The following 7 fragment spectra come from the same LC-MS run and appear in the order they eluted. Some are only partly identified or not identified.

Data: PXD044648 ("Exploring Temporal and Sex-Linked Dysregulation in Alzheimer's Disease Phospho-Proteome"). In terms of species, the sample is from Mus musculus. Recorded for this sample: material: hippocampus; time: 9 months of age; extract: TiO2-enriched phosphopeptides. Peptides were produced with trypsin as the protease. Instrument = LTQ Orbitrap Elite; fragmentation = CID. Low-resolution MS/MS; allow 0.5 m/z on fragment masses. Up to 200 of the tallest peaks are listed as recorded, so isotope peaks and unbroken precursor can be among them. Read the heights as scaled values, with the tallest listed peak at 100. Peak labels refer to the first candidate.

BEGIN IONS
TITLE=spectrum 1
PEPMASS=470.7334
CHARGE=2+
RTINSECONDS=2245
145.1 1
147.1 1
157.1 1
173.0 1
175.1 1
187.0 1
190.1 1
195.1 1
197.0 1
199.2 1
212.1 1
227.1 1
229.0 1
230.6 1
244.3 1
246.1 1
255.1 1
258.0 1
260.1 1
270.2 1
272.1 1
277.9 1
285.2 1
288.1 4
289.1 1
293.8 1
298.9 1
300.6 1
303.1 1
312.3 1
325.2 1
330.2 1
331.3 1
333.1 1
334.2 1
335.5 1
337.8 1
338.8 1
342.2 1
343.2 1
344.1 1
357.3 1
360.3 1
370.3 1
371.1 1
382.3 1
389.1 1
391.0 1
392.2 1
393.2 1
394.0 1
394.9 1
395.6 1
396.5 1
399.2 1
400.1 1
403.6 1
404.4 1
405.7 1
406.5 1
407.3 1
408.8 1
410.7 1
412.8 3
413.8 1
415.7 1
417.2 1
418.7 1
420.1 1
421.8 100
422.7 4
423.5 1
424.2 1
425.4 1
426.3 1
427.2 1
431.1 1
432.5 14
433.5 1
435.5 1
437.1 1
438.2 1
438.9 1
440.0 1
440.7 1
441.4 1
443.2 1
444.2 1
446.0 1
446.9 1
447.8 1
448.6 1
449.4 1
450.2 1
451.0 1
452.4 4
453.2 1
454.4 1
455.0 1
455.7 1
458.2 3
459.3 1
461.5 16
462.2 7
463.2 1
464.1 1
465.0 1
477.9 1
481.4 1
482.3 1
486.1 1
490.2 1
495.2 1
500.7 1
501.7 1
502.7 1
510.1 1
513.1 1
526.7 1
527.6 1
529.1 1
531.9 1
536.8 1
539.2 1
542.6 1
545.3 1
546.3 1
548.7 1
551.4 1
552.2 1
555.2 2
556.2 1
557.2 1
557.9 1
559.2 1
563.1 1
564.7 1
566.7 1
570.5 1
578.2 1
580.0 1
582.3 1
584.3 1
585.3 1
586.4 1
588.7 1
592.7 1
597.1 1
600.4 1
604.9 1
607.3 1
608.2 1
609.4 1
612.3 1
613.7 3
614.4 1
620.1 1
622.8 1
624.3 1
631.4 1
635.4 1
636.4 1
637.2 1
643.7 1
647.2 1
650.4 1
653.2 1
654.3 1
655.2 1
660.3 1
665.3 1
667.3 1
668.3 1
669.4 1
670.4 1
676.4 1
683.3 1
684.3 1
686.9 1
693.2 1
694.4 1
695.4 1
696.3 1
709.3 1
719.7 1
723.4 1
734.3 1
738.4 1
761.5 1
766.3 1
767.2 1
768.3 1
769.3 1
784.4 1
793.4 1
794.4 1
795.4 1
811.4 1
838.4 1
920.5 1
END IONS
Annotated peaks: 421.8 is prec-H3PO4^2+; 461.5 is prec-H2O^2+; 288.1 is y(2); 555.2 is b(5)-H3PO4; 556.2 is b(5)-H3PO4 isotope
Rank 1: RTVS(+79.97)EIR [0.60]; alternatively RT(+79.97)VSEIR [0.30]
These differ only in where the modification sits.

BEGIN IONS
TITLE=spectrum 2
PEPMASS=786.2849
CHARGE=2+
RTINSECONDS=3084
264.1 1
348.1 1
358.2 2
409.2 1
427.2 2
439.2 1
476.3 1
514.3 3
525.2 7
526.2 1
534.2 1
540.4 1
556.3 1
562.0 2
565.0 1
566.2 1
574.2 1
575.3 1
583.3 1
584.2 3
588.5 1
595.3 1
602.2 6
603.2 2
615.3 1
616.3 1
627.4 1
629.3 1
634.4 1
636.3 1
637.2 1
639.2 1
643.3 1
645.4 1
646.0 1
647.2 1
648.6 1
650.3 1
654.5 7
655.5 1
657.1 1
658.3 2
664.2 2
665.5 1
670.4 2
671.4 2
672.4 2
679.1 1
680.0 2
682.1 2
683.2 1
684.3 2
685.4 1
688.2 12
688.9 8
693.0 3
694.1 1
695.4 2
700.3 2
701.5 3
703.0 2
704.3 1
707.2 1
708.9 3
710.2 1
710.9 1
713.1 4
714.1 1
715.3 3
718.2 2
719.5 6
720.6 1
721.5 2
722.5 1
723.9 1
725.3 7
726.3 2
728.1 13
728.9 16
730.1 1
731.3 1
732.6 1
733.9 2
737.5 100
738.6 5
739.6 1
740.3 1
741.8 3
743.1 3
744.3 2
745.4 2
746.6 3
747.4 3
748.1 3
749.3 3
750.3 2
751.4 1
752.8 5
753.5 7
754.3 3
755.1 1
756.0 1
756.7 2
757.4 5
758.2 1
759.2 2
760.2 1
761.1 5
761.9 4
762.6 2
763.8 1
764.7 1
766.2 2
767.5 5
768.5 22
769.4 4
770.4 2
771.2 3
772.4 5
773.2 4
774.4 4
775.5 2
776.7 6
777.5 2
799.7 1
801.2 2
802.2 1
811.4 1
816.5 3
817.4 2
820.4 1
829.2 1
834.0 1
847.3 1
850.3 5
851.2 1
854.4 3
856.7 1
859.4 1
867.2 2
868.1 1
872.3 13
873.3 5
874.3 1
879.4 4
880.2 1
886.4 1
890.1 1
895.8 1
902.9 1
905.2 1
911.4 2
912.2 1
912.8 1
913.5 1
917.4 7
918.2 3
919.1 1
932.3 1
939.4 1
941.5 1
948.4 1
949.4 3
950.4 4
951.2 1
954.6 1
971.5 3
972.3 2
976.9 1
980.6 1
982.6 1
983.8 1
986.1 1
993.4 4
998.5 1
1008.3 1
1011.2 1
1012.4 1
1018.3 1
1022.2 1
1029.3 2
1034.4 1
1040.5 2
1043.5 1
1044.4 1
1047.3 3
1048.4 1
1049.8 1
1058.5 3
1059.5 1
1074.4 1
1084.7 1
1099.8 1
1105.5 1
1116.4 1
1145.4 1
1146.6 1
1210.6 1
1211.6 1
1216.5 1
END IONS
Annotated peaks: 737.5 is prec-H3PO4^2+; 728.9 is y(14)^2+; 872.3 is y(8); 725.3 is y(7); 525.2 is y(5); 602.2 is b(7)-H3PO4; 774.4 is y(8)-H3PO4; 749.3 is b(8)-H3PO4; 1047.3 is b(10); 854.4 is y(8)-H2O; 949.4 is b(10)-H3PO4; 1058.5 is y(10); 514.3 is b(5); 971.5 is y(9); 726.3 is y(7) isotope; 358.2 is y(4); 775.5 is y(8)-H3PO4 isotope; 603.2 is b(7)-H3PO4 isotope; 972.3 is y(9) isotope; 1048.4 is b(10) isotope; 526.2 is y(5) isotope; 1059.5 is y(10) isotope
Rank 1: DSGS(+79.97)SSVFAES(+79.97)PGGK [0.45]; alternatively DS(+79.97)GSSSVFAES(+79.97)PGGK [0.40]; alternatively DSGSS(+79.97)SVFAES(+79.97)PGGK [0.15]
These differ only in where the modification sits.

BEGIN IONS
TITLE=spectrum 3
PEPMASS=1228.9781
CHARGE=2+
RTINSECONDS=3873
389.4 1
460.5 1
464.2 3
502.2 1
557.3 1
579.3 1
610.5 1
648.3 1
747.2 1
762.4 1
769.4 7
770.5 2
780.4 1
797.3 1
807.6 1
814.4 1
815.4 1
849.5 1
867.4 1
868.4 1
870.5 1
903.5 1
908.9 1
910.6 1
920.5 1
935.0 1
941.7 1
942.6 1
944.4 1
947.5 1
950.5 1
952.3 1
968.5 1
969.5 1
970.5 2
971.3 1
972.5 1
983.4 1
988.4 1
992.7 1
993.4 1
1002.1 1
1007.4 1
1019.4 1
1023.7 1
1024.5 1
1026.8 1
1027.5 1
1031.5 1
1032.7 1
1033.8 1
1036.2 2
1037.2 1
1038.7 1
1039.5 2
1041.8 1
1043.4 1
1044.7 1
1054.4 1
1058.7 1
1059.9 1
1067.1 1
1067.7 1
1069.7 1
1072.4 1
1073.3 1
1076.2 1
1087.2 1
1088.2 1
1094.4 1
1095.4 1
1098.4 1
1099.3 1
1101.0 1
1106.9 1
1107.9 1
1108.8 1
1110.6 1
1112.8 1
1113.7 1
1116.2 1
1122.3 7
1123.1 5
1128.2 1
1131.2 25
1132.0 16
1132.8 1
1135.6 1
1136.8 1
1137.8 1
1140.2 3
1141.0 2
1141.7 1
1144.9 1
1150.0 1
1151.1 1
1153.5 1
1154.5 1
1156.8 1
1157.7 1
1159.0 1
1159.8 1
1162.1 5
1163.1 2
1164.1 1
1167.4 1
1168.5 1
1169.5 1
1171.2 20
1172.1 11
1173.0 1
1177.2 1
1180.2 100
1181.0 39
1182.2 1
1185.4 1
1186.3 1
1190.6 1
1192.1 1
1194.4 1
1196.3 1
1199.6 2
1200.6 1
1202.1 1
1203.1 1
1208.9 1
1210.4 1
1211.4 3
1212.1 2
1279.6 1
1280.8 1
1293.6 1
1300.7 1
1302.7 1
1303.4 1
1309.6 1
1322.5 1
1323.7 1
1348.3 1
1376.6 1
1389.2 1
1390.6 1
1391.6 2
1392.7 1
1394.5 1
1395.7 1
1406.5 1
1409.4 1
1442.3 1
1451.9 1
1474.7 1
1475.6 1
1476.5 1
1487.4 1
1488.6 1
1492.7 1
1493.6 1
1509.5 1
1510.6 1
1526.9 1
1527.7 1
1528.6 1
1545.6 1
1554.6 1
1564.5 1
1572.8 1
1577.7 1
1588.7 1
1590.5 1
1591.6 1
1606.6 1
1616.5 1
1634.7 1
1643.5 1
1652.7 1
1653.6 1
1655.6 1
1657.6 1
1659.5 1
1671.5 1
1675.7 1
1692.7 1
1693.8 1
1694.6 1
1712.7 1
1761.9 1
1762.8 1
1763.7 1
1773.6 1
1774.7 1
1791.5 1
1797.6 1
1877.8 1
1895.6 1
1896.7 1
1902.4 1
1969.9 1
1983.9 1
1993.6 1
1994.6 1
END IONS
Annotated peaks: 1180.2 is prec-H3PO4^2+; 464.2 is y(3); 1391.6 is b(12)-H3PO4; 1392.7 is b(12)-H3PO4 isotope
Rank 1: IAELEEERS(+79.97)QGS(+79.97)TSNSDWMK [0.80]

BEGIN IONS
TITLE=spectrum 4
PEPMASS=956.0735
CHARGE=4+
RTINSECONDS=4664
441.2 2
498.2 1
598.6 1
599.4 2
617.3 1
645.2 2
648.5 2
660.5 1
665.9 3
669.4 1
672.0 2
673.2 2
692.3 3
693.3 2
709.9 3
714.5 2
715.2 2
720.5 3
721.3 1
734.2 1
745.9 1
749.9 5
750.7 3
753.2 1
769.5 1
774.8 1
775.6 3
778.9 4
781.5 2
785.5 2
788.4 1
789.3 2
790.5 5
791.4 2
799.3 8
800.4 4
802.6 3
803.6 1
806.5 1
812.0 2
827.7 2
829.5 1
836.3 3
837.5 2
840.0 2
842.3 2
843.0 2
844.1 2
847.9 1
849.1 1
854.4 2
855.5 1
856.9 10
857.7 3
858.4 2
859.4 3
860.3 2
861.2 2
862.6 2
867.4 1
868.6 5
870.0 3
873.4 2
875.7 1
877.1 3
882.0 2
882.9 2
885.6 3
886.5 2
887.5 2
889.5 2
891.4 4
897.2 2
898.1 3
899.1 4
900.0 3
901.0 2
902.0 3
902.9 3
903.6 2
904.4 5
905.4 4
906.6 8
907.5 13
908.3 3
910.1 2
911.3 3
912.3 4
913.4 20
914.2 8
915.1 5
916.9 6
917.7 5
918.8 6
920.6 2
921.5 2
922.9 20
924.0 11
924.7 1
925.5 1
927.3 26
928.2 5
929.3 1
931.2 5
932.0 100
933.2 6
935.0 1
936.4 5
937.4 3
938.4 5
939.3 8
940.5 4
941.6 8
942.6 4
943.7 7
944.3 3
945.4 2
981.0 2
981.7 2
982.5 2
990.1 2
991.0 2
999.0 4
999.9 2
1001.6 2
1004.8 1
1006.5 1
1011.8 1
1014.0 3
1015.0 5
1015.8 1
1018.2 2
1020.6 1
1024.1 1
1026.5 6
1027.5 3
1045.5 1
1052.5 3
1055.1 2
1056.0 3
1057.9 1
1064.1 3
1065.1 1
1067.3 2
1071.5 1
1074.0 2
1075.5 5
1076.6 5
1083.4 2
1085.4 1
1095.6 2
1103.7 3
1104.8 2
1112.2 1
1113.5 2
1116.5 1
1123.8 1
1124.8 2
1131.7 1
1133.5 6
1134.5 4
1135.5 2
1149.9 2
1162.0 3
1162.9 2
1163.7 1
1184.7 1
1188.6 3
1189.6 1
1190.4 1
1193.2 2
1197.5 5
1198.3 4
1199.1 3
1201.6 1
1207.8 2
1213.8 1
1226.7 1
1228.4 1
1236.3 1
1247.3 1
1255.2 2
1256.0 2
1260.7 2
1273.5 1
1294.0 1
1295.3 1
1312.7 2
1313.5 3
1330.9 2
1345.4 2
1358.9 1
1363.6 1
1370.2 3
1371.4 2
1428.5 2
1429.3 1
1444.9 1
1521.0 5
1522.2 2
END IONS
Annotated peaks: 932.0 is prec-H3PO4^4+; 913.4 is b(16)^2+; 856.9 is b(15)^2+; 799.3 is b(14)^2+; 1313.5 is y(10); 673.2 is y(5); 1083.4 is y(8)
Rank 1: FSEMMDHM(+15.99)GGDEDVDLPEVDGADDDS(+79.97)QDS(+79.97)DDEK [0.40]; alternatively FSEM(+15.99)MDHMGGDEDVDLPEVDGADDDS(+79.97)QDS(+79.97)DDEK [0.30]; alternatively FSEMM(+15.99)DHMGGDEDVDLPEVDGADDDS(+79.97)QDS(+79.97)DDEK [0.25]
These differ only in where the modification sits.

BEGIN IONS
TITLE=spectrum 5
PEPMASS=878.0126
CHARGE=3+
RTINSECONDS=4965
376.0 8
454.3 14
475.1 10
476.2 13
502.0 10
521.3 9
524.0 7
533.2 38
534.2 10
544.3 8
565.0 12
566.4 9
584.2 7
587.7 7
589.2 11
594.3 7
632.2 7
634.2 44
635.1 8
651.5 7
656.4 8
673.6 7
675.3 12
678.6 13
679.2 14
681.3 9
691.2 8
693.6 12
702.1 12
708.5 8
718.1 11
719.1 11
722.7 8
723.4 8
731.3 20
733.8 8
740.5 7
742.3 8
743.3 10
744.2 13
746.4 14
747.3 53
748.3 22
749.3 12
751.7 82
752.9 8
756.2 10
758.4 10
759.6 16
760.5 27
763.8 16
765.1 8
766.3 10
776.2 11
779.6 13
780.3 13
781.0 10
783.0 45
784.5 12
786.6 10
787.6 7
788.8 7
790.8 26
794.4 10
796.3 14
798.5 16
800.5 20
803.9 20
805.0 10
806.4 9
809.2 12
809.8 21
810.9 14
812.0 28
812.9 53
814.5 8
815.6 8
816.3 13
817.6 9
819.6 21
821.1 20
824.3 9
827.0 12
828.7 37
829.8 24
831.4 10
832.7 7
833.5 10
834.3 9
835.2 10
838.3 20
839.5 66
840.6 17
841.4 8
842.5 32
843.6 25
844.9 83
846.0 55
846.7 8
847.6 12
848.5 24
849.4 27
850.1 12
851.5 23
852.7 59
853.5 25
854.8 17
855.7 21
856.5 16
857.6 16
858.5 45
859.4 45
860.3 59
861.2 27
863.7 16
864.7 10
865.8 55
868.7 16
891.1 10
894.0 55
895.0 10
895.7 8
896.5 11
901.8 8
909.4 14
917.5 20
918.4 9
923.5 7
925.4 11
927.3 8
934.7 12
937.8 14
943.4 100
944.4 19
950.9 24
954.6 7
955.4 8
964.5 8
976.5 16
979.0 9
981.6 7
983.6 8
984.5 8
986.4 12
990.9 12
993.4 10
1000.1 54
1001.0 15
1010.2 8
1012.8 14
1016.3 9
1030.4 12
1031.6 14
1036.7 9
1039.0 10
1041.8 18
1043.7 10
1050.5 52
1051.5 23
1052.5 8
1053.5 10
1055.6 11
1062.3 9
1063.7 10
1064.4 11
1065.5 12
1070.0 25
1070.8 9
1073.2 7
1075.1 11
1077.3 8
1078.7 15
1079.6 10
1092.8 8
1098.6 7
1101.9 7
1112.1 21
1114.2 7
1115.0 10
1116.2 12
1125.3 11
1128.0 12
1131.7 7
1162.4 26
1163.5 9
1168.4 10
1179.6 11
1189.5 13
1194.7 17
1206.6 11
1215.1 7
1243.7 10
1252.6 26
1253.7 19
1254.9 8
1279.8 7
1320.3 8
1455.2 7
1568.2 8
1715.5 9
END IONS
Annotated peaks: 943.4 is b(16)^2+; 844.9 is b(15)-H3PO4^2+; 894.0 is b(15)^2+; 1000.1 is b(17)^2+; 747.3 is y(7); 1050.5 is b(18)^2+; 858.5 is b(14)^2+; 634.2 is y(6); 533.2 is y(5); 950.9 is b(17)-H3PO4^2+; 748.3 is y(7) isotope; 917.5 is y(9); 679.2 is b(12)-H3PO4^2+; 1012.8 is y(18)^2+; 476.2 is y(4); 780.3 is b(7); 1065.5 is b(20)-H3PO4^2+; 1064.4 is y(10); 589.2 is y(11)^2+; 534.2 is y(5) isotope; 1243.7 is b(22)^2+; 918.4 is y(9) isotope; 1715.5 is b(14); 1016.3 is b(9)-H3PO4; 955.4 is y(17)^2+; 723.4 is b(6); 635.1 is y(6) isotope; 1455.2 is b(12); 1114.2 is b(9)
Rank 1: YVEDTDGS(+79.97)S(+79.97)PEDLM(+15.99)AVLTGAEEK [0.65]; alternatively YVEDT(+79.97)DGSS(+79.97)PEDLM(+15.99)AVLTGAEEK [0.25]
These differ only in where the modification sits.

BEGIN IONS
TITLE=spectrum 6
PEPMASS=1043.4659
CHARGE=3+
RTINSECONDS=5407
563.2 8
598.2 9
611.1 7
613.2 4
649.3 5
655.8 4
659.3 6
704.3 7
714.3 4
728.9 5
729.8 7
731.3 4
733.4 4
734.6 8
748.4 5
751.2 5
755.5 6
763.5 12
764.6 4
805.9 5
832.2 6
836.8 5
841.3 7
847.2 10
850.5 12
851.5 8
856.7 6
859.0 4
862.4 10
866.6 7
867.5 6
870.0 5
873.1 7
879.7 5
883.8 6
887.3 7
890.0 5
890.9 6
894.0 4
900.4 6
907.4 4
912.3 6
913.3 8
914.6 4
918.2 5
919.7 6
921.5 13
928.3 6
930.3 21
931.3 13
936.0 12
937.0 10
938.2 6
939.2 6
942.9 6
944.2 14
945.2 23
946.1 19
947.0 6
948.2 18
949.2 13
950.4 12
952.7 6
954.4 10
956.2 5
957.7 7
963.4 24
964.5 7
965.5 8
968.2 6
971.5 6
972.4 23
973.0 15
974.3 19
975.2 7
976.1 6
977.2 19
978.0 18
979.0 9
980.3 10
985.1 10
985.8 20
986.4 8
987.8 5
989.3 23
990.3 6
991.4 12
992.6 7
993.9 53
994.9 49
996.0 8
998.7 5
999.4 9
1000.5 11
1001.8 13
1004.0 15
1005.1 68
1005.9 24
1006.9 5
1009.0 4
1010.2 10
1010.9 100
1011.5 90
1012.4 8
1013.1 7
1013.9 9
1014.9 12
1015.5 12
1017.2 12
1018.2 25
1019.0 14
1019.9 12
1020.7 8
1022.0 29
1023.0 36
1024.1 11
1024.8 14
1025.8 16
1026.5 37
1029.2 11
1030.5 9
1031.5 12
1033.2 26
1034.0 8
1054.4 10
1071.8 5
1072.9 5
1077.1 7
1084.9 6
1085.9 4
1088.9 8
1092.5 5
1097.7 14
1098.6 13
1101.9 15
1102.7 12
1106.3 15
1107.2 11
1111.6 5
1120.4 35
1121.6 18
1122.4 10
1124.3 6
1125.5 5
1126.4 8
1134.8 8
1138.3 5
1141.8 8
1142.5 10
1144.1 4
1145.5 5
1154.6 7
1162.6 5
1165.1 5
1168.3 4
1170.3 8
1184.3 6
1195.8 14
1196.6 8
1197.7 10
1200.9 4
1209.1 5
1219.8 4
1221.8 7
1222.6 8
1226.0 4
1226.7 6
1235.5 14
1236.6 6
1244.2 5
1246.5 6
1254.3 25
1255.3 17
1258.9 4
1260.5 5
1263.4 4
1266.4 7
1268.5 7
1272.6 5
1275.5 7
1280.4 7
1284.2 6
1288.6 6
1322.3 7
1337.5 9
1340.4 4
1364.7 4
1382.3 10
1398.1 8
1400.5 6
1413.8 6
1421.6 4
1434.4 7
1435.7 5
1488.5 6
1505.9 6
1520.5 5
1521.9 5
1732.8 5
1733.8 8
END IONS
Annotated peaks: 1010.9 is prec-H3PO4^3+; 1005.1 is b(18)^2+; 993.9 is y(17)^2+; 1120.4 is y(9); 1254.3 is y(22)^2+; 945.2 is y(16)^2+; 1106.3 is y(19)^2+; 1235.5 is y(10); 991.4 is y(8); 763.5 is y(6); 862.4 is y(7); 1142.5 is b(11)-H3PO4; 847.2 is b(7); 563.2 is y(4); 1170.3 is b(22)-H3PO4^2+; 1141.8 is y(20)^2+; 992.6 is y(8) isotope; 1236.6 is y(10) isotope; 1732.8 is y(15); 1364.7 is b(25)-H3PO4^2+; 764.6 is y(6) isotope
Rank 1: S(+79.97)LSSS(+79.97)PQAQPPRPAELSDEEVAELFQR [0.50]; alternatively SLS(+79.97)SS(+79.97)PQAQPPRPAELSDEEVAELFQR [0.15]; alternatively SLSS(+79.97)S(+79.97)PQAQPPRPAELSDEEVAELFQR [0.15]; alternatively S(+79.97)LS(+79.97)SSPQAQPPRPAELSDEEVAELFQR [0.05]
These differ only in where the modification sits.

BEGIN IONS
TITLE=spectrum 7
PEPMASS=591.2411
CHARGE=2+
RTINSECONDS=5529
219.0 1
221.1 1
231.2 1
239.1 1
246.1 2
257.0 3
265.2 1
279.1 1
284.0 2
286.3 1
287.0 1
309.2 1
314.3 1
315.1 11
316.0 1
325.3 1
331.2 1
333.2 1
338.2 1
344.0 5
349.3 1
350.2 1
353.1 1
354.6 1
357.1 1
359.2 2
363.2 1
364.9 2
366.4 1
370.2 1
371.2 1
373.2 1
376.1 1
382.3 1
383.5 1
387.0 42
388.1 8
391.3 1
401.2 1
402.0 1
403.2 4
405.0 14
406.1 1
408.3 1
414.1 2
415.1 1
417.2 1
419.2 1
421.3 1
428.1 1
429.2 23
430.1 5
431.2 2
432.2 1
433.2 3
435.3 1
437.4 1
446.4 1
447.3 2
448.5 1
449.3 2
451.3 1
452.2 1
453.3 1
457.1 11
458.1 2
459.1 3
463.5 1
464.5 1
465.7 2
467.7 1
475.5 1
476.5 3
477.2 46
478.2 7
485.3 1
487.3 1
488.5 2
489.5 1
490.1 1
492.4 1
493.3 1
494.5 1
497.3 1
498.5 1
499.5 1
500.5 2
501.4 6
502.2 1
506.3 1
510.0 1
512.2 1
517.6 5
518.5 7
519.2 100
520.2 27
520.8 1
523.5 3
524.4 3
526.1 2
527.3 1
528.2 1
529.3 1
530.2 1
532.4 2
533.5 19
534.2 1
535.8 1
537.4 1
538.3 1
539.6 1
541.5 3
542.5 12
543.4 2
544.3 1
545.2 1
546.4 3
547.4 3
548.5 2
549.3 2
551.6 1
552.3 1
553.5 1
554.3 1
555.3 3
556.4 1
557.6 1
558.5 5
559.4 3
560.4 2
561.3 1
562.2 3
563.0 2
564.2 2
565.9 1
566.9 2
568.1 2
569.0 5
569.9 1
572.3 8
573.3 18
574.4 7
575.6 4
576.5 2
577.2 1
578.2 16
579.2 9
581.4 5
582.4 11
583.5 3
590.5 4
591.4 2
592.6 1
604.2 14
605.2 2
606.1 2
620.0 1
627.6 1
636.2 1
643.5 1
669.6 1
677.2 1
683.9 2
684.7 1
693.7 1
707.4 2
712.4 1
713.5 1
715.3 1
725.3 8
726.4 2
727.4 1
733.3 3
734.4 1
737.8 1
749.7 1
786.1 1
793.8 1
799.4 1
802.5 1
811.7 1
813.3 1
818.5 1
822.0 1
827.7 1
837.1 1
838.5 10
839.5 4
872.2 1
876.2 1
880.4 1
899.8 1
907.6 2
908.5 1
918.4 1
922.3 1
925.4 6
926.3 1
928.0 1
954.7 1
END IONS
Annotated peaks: 578.2 is b(5); 604.2 is y(5); 542.5 is prec-H3PO4^2+; 457.1 is y(4); 582.4 is prec-H2O^2+; 838.5 is b(7); 725.3 is b(6); 925.4 is b(8); 344.0 is y(3); 839.5 is b(7) isotope; 733.3 is y(6); 257.0 is y(2); 605.2 is y(5) isotope; 726.4 is b(6) isotope; 458.1 is y(4) isotope; 734.4 is y(6) isotope; 926.3 is b(8) isotope
Rank 1: ETAFEFLSS(+79.97)A [0.85]